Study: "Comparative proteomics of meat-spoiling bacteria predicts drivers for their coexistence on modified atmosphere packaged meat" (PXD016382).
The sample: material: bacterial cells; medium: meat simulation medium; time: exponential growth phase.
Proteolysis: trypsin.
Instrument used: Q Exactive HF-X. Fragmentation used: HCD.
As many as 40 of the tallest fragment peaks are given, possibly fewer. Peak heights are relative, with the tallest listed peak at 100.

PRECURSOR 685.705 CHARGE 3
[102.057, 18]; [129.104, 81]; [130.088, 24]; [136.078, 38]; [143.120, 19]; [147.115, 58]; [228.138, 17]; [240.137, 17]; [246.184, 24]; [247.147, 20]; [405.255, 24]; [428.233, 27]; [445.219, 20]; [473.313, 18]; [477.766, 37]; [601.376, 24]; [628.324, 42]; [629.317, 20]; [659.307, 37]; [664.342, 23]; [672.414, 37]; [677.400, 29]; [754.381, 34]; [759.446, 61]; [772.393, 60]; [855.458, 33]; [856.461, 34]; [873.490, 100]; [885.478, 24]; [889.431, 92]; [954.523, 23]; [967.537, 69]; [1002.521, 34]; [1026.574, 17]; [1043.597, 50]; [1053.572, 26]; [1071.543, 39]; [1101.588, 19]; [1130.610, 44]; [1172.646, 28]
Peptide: RASANQINVVLPYYGYAR - 90%
PTMs: none; Elemental formula: C93H143N27O26; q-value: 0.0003; Residues whose order the peaks leave open: R1-Q6, I7-N8, P12-Y13, Y14-R18
Interpreted peaks:
136.078 imm Y
428.233 b8++
445.219 y7++
477.766 b9++
628.324 b6
629.317 y5
855.458 b8
856.461 b8 iso1
889.431 y7
954.523 b9
1002.521 y8
1101.588 y9